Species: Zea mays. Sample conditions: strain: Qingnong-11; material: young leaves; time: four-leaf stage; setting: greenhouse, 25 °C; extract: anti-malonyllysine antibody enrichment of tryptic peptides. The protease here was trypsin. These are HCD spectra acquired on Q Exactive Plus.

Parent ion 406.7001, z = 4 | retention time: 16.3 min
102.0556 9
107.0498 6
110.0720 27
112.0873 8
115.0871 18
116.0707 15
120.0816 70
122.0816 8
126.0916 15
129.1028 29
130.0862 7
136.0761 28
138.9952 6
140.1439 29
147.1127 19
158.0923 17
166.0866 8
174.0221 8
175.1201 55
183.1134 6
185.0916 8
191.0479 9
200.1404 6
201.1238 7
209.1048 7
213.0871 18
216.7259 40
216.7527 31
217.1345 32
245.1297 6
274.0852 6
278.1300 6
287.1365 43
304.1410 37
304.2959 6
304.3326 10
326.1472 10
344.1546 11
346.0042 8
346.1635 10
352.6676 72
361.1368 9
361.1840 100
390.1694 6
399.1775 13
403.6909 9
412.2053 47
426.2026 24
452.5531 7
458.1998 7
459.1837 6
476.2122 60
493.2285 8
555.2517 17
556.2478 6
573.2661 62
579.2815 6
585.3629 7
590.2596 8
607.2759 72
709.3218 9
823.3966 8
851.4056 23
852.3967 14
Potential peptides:
1. AHHFNPFISPDGER	confident
Formula: C73H102N22O21
Precursor mass error: +7.6 ppm
Explained intensity: 67%
Backbone bonds with an ion: 10 of 13
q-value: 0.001
Neutral mass: 1622.771 Da
Labelled peaks:
102.0556 9 E immonium
107.0498 6 ?
110.0720 27 H immonium
112.0873 8 R-NH3 immonium
115.0871 18 ?
116.0707 15 ?
120.0816 70 F immonium
122.0816 8 ?
126.0916 15 ?
129.1028 29 ?
130.0862 7 ?
136.0761 28 ?
138.9952 6 ?
140.1439 29 ?
147.1127 19 ?
158.0923 17 y1-NH3
166.0866 8 ?
174.0221 8 ?
175.1201 55 y1
183.1134 6 int IS-H2O
185.0916 8 int SP
191.0479 9 ?
200.1404 6 ?
201.1238 7 int IS
209.1048 7 b2
213.0871 18 int PD
216.7259 40 ?
216.7527 31 ?
217.1345 32 int PF-CO
245.1297 6 int PF
274.0852 6 ?
278.1300 6 y5-H2O++
287.1365 43 y5++
304.1410 37 b5++
304.2959 6 ?
304.3326 10 ?
326.1472 10 ?
344.1546 11 y3-NH3
346.0042 8 ?
346.1635 10 b3
352.6676 72 b6++
361.1368 9 ?
361.1840 100 y3
390.1694 6 ?
399.1775 13 int HFN
403.6909 9 ?
412.2053 47 ?
426.2026 24 b7++
452.5531 7 ?
458.1998 7 y4-H2O
459.1837 6 y4-NH3
476.2122 60 y4
493.2285 8 b4
555.2517 17 y5-H2O
556.2478 6 y5-H2O 13C
573.2661 62 y5
579.2815 6 a5
585.3629 7 ?
590.2596 8 ?
607.2759 72 b5
709.3218 9 ?
823.3966 8 a7
851.4056 23 b7
852.3967 14 b7 13C